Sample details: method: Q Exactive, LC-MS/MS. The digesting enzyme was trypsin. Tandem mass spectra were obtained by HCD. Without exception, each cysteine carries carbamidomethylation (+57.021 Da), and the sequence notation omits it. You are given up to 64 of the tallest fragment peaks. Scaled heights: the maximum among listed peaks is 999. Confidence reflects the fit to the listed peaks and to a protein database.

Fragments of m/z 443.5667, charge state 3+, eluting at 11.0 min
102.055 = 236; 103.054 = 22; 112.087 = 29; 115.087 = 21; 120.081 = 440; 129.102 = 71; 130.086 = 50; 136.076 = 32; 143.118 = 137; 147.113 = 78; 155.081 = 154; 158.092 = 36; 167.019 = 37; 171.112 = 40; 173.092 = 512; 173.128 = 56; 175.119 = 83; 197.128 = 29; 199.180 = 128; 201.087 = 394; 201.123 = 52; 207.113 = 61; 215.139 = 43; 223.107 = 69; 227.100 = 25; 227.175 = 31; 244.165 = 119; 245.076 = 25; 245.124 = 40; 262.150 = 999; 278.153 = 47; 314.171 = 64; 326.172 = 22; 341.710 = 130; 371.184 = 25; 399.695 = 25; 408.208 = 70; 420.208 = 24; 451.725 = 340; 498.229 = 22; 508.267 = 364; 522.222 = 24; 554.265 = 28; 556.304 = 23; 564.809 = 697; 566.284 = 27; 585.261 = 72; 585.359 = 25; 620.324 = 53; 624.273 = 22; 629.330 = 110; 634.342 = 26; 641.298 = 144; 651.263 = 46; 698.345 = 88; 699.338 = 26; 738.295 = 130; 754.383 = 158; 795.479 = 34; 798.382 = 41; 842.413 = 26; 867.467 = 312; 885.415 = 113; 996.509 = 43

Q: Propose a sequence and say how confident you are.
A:
1. AELISGPRQDSR, confident

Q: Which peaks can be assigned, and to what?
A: 102.055 imm. E; 112.087 imm. R-NH3; 155.081 internal GP; 158.092 y1-NH3+; 173.092 a2+; 173.128 internal IS-CO; 175.119 y1+; 199.180 internal LI-CO; 201.087 b2+; 201.123 internal IS; 227.175 internal LI; 245.124 y2-NH3+; 262.150 y2+; 314.171 b3+; 371.184 y6-NH3++; 399.695 y7-NH3++; 408.208 y7++; 451.725 y8++; 508.267 y9++; 564.809 y10++; 620.324 y11-H2O++; 629.330 y11++; 798.382 y7-NH3+; 885.415 y8-NH3+